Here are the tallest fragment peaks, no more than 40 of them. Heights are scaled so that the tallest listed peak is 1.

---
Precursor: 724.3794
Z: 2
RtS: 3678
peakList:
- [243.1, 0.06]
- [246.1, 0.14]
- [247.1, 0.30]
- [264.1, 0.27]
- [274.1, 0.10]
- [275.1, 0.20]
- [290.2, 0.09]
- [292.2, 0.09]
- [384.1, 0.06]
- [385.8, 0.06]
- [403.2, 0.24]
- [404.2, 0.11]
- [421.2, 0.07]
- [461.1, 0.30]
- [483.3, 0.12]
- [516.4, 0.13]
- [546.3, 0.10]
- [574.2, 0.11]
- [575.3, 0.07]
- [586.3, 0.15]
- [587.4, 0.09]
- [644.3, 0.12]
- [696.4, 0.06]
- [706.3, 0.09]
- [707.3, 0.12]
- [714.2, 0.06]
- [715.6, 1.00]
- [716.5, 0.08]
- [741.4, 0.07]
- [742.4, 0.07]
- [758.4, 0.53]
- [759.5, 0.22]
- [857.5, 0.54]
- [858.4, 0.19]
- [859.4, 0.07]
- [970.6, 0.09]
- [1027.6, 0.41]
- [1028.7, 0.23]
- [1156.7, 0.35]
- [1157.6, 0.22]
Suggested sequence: QYEGLVNQIIDR
Probability: 99%
Mods: none | Chemical formula: C63H102N18O21 | Calculated monoisotopic mass: 1446.7467 Da | Precursor error: -1.7 ppm | Bond coverage: 9 of 11 | Source protein: Small ribosomal subunit protein uS4c (rps4, P56799) | Residues the ladder does not order: Q1-Y2, D11-R12
Annotated peaks: 715.6 -> parent-H2O++, 857.5 -> y7, 758.4 -> y6, 1027.6 -> y9, 1156.7 -> y10, 461.1 -> b4-NH3, 264.1 -> a2, 403.2 -> y3, 1028.7 -> y9 13C, 759.5 -> y6 13C, 1157.6 -> y10 13C, 275.1 -> b2-NH3, 858.4 -> y7 13C, 516.4 -> y4, 644.3 -> y5, 574.2 -> b5-NH3, 274.1 -> b2-H2O, 290.2 -> y2, 970.6 -> y8, 292.2 -> b2, 421.2 -> b3, 741.4 -> y6-NH3

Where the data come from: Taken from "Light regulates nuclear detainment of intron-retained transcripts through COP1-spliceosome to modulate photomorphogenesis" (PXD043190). Taxonomy: Arabidopsis thaliana. Experimental condition: genotype: DCS5 overexpression (YFP tag); treatment: immunoprecipitation bait DCS5 (YFP tag). Protease for the digest: trypsin. Acquisition: HCD on Orbitrap Fusion. Fragment tolerance: 0.5 m/z.